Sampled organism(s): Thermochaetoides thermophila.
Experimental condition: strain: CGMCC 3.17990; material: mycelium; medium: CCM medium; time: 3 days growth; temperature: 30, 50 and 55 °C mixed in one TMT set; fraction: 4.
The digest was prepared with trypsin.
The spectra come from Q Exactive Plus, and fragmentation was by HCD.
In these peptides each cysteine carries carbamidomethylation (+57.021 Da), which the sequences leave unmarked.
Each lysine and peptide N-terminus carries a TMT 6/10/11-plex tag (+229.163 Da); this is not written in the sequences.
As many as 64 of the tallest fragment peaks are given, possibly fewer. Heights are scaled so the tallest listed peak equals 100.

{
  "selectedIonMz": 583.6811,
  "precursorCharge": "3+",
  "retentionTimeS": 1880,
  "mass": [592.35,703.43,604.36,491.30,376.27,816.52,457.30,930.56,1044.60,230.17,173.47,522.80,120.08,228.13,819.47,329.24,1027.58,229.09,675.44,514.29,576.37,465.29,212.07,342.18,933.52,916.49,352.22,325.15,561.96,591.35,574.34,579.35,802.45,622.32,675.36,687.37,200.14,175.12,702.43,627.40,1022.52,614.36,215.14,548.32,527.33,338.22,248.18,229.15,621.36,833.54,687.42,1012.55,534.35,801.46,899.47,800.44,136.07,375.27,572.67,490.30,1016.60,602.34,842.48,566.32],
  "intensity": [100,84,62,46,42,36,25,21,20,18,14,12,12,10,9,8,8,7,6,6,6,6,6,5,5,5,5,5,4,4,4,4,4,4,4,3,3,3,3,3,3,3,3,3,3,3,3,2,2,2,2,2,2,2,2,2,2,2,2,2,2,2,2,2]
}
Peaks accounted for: [(376.27, "y1"), (491.30, "y2"), (592.35, "y3"), (819.47, "y5"), (933.52, "y6"), (329.24, "b1"), (457.30, "b2"), (604.36, "b3"), (703.43, "b4"), (816.52, "b5"), (930.56, "b6"), (1044.60, "b7"), (574.34, "y3-H2O"), (687.42, "y4-H2O"), (802.45, "y5-NH3"), (916.49, "y6-NH3"), (1027.58, "b7-NH3"), (576.37, "a3"), (675.44, "a4"), (1016.60, "a7"), (200.14, "internal-LN-CO"), (215.14, "internal-LT"), (228.13, "internal-LN"), (229.09, "internal-NN"), (342.18, "internal-LNN"), (120.08, "imm(F)"), (230.17, "intact tag")]
Suggested sequence: VQFVLNNLTDK
Est. probability: 0.99
Elemental formula: C74[13C]8H135N17[15N]2O22; Monoisotopic mass: 1748.0238 Da; Explained intensity: 80%; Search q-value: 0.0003; Source protein: General negative regulator of transcription subunit 1 (CTHT_0042750, G0SAL9); Location: 932-942; Protein's organism: Chaetomium thermophilum; Neutral mass: 1748.021 Da; Stretches of unproven order: none